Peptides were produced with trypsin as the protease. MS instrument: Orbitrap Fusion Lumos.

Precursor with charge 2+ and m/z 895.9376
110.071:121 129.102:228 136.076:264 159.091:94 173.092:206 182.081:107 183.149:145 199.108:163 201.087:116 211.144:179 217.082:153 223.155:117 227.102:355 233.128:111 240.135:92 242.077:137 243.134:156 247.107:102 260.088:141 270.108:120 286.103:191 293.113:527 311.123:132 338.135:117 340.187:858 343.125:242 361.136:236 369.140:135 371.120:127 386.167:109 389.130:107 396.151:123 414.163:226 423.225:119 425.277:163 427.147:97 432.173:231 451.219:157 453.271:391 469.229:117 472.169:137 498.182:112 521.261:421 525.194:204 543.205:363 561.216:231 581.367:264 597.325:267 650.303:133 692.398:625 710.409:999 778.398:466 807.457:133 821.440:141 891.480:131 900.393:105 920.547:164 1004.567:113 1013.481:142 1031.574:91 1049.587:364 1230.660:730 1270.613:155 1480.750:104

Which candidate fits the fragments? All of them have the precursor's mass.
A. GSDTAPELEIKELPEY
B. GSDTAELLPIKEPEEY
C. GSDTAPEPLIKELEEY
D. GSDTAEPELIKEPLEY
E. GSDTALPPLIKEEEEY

GSDTAEPELIKEPLEY, option D. The b and y ion matches total 13 for A, 8 for B, 6 for C, 16 for D and 6 for E.

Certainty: secure
Fragment ions: {"182.081": "y1", "311.123": "y2", "521.261": "y4", "650.303": "y5", "778.398": "y6", "891.480": "y7", "1004.567": "y8", "1230.660": "y10", "260.088": "b3", "361.136": "b4", "432.173": "b5", "561.216": "b6", "900.393": "b9", "1013.481": "b10", "1270.613": "b12", "1480.750": "b14", "293.113": "y2-H2O", "242.077": "b3-H2O", "343.125": "b4-H2O", "414.163": "b5-H2O", "543.205": "b6-H2O", "340.187": "internal PEL", "453.271": "internal PELI", "469.229": "internal EPEL", "581.367": "internal PELIK", "710.409": "internal PELIKE", "136.076": "imm(Y)"}